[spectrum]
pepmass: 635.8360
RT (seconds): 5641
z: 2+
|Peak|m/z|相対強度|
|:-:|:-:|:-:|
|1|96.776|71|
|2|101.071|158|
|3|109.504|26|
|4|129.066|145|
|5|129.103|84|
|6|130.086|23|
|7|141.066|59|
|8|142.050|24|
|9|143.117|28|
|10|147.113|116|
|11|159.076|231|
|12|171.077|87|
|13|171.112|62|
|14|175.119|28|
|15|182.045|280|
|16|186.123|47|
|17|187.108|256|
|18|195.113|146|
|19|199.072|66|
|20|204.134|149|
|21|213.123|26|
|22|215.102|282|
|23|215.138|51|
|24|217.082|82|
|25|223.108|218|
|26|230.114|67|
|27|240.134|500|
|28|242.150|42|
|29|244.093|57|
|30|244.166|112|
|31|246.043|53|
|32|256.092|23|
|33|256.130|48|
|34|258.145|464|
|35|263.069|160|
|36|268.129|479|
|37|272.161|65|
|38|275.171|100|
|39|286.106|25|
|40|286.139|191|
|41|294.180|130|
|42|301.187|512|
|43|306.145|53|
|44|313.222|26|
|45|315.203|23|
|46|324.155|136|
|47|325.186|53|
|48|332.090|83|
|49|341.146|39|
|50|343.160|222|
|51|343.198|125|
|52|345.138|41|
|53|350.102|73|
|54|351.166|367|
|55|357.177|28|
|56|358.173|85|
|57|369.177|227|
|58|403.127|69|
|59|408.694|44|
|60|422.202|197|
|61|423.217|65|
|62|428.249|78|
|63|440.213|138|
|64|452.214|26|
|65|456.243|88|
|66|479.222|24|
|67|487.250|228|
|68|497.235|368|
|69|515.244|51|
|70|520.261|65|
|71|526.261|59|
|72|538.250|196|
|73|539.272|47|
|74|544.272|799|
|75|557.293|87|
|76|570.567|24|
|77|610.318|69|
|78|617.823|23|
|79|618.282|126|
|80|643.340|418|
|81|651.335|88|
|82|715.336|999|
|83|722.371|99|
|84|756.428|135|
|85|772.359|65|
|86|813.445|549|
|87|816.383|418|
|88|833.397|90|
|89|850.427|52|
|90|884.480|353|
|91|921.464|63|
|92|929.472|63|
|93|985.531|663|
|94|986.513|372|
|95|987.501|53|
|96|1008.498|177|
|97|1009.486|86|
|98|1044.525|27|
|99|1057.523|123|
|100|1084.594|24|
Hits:
1. [Carbamidomethyl]-EVTAGLVGPDAGK: low
2. E[Carbamidomethyl]VTAGLVGPDAGK: low
These differ only in where the modification sits.
Neutral mass: 1269.657 Da
Ion assignments for the first candidate: [(101.07, "internal AG-CO"), (129.07, "internal AG"), (129.10, "y1-H2O"), (130.09, "y1-NH3"), (143.12, "internal GL-CO"), (147.11, "y1"), (159.08, "a1"), (171.11, "internal GL"), (186.12, "y2-H2O"), (187.11, "y2-NH3"), (204.13, "y2"), (230.11, "internal TAG"), (242.15, "internal AGL"), (244.09, "internal DAG"), (258.15, "a2"), (268.13, "b2-H2O"), (272.16, "internal VTA"), (275.17, "y3"), (286.14, "b2"), (341.15, "internal GPDA"), (343.20, "internal TAGL"), (369.18, "b3-H2O"), (440.21, "b4-H2O"), (487.25, "y5"), (497.24, "b5-H2O"), (515.24, "b5"), (526.26, "y6-H2O"), (544.27, "y6"), (610.32, "b6-H2O"), (643.34, "y7"), (756.43, "y8"), (813.45, "y9"), (884.48, "y10"), (985.53, "y11"), (1084.59, "y12")]

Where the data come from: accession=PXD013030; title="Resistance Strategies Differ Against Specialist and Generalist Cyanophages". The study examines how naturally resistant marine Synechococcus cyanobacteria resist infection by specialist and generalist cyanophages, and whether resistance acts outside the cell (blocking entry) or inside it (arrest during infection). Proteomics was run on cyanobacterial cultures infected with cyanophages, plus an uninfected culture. The sample: organism: Synechococcus; treatment: cyanophage infection. The proteins had been digested by trypsin. Fragmentation was carried out by HCD, with Q Exactive as the instrument.